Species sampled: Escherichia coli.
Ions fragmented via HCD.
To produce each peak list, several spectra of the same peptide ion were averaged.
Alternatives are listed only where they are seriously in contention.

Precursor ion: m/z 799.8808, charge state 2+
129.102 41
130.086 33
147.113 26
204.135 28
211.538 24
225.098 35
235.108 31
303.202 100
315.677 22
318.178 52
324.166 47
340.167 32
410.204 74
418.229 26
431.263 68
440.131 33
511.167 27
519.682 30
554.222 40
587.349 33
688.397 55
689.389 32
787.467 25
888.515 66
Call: AYE(diox)DAETVTGVINGK
Posterior probability: 99%
Modifications: dioxidation on E3 | Chemical formula: C67H107N17O28 | Species: Escherichia coli | Order not shown by the fragments: A1-Y2, E3-D4, A5-E6, G10-V11
Annotation: 129.102 (y1-H2O), 130.086 (y1-NH3), 147.113 (y1), 204.135 (y2), 235.108 (b2), 318.178 (y3), 431.263 (y4), 440.131 (int. YE(diox)D), 511.167 (b4), 587.349 (y6), 688.397 (y7), 689.389 (y7 isotope), 787.467 (y8), 888.515 (y9)